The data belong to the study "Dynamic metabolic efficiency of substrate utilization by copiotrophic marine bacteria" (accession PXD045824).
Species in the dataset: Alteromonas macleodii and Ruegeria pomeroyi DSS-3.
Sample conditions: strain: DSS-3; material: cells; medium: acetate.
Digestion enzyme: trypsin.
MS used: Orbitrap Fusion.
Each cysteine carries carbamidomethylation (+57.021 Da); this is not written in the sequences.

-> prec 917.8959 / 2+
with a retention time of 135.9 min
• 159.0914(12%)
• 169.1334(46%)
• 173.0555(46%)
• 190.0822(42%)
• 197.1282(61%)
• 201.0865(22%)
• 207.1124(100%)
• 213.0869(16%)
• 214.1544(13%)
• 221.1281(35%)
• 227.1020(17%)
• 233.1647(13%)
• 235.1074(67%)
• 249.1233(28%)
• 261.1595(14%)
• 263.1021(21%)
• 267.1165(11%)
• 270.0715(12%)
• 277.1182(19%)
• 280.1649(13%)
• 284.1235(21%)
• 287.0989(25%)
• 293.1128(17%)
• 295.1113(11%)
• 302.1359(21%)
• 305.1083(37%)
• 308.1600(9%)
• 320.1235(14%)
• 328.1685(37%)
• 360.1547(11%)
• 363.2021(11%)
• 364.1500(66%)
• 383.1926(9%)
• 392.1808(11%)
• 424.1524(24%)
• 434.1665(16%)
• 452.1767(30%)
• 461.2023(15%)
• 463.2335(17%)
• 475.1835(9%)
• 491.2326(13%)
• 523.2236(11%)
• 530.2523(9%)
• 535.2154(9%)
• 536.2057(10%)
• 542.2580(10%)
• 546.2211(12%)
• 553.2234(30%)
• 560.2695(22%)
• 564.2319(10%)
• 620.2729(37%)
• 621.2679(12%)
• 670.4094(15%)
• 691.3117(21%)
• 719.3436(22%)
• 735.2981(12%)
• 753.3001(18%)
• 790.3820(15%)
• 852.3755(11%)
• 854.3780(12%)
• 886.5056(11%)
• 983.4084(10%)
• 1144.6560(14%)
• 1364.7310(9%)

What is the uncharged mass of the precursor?
It comes to 1833.777 Da, via (m/z − 1.00728) × 2.

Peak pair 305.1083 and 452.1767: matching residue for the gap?
The gap equals 147.0684 and corresponds to phenylalanine (F), which has a residue mass of 147.0684.

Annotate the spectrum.
190.0822 is y2, 305.1083 is y3, 452.1767 is y4, 553.2234 is y5, 753.3001 is y7, 852.3755 is y8, 235.1074 is b2, 364.1500 is b3, 461.2023 is b4, 560.2695 is b5, 691.3117 is b6, 854.3780 is b7, 983.4084 is b8, 173.0555 is y2-NH3, 287.0989 is y3-H2O, 434.1665 is y4-H2O, 535.2154 is y5-H2O, 735.2981 is y7-H2O, 542.2580 is b5-H2O, 207.1124 is a2, 169.1334 is internal PV-CO, 197.1282 is internal PV, 201.0865 is internal AE, 221.1281 is internal TF-CO, 227.1020 is internal EP, 249.1233 is internal TF, 263.1021 is internal FD, 267.1165 is internal MY-CO, 277.1182 is internal FE, 284.1235 is internal AET-H2O, 293.1128 is internal YE, 295.1113 is internal MY, 302.1359 is internal AET, 320.1235 is internal FDG, 328.1685 is internal PVM, 392.1808 is internal YEV, 424.1524 is internal MYE, 491.2326 is internal PVMY, 523.2236 is internal VMYE, 620.2729 is internal PVMYE, 719.3436 is internal PVMYEV

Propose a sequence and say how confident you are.
- SFEPVMYEVAETFDGN, almost certain

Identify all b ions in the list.
b2, b3, b4, b5, b6, b7 and b8.